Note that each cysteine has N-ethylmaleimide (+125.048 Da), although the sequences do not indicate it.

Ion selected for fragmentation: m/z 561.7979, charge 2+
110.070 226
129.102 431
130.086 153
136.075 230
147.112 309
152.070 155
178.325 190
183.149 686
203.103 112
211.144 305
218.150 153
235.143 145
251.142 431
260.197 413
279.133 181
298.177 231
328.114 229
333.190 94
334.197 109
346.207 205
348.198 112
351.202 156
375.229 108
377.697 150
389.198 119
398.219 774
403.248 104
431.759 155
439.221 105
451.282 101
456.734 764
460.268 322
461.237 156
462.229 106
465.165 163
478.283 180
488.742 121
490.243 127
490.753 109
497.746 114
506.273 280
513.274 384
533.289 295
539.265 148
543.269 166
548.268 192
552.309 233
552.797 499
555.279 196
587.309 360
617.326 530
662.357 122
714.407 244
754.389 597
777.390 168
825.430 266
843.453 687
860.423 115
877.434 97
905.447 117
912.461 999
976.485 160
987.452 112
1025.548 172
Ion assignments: y_9 = 912.461; y_9++ = 456.734; a_2 = 183.149; y_7 = 754.389; y_6 = 617.326; p-H2O++ = 552.797; y_1-H2O = 129.102; y_10++ = 513.274; y_1 = 147.112; b_2 = 211.144; b_5 = 506.273; y_8 = 825.430; b_3 = 298.177; immonium H = 110.070; y_3 = 346.207; y_10 = 1025.548; b_8 = 777.390; y_5-NH3 = 543.269; b_10 = 976.485; y_4 = 461.237; b_4-H2O = 351.202; y_2 = 218.150; y_1-NH3 = 130.086; y_7++ = 377.697; b_7 = 662.357; b_10++ = 488.742; b_8++ = 389.198; b_9 = 905.447
Putative peptide: PLSAHGVDQAK [99%]
PTMs: none; Theoretical neutral mass: 1121.5829 Da; Error: -1.5 ppm; Bonds covered: 9 of 10; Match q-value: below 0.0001; Precursor neutral mass: 1121.581 Da; Cleavage: one end was not made by the enzyme; Stretches of unproven order: G6-V7

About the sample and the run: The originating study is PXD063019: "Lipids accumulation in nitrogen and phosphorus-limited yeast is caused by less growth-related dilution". Species listed for the study: Yarrowia lipolytica and Rhodotorula toruloides. The sample: strain: IFO0880; material: cells; method: label-free data-dependent acquisition, Orbitrap Fusion Lumos. Proteolysis: trypsin. The method of fragmentation was HCD.